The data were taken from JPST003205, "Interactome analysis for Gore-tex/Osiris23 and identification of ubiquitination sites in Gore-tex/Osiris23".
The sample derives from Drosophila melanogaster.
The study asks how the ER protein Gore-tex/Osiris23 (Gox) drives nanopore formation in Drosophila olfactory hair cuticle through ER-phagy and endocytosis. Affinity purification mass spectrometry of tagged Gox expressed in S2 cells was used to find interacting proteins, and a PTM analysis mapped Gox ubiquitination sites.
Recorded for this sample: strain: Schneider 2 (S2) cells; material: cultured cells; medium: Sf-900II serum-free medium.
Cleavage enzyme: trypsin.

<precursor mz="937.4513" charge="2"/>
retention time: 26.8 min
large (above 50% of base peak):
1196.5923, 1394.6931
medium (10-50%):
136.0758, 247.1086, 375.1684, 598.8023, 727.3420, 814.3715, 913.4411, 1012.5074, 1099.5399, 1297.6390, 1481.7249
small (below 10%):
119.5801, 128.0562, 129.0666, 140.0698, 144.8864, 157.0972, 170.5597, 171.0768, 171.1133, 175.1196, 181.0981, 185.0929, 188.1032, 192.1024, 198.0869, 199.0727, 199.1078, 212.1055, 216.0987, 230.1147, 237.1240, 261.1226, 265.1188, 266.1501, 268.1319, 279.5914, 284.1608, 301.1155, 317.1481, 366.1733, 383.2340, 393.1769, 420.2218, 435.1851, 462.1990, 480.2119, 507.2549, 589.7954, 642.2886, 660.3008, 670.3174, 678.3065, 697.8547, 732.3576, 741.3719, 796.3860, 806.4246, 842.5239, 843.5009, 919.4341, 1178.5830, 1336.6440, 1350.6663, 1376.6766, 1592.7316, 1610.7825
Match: YTQSPTPSVVSGYSSASR
Est. probability: 0.99
Molecular formula: C80H124N22O30
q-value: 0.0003
Organism: Drosophila melanogaster
Ions assigned: 175.1196 [y1]; 420.2218 [y4]; 507.2549 [y5]; 670.3174 [y6]; 727.3420 [y7]; 814.3715 [y8]; 913.4411 [y9]; 1012.5074 [y10]; 1099.5399 [y11]; 1196.5923 [y12]; 598.8023 [y12^2]; 1297.6390 [y13]; 1394.6931 [y14]; 697.8547 [y14^2]; 1481.7249 [y15]; 741.3719 [y15^2]; 265.1188 [b2]; 393.1769 [b3]; 480.2119 [b4]; 678.3065 [b6]; 1178.5830 [y12-H2O]; 589.7954 [y12-H2O^2]; 1376.6766 [y14-H2O]; 732.3576 [y15-H2O^2]; 796.3860 [y16-H2O^2]; 247.1086 [b2-H2O]; 375.1684 [b3-H2O]; 462.1990 [b4-H2O]; 660.3008 [b6-H2O]; 237.1240 [a2]; 157.0972 [int. SP-CO]; 171.1133 [int. PT-CO]; 181.0981 [int. PT-H2O]; 185.0929 [int. SP]; 188.1032 [int. QS-CO]; 198.0869 [int. QS-H2O]; 199.1078 [int. PT]; 212.1055 [int. TQ-H2O]; 216.0987 [int. QS]; 230.1147 [int. TQ]; 266.1501 [int. PSV-H2O]; 284.1608 [int. PSV]; 317.1481 [int. TQS]; 136.0758 [immonium Y]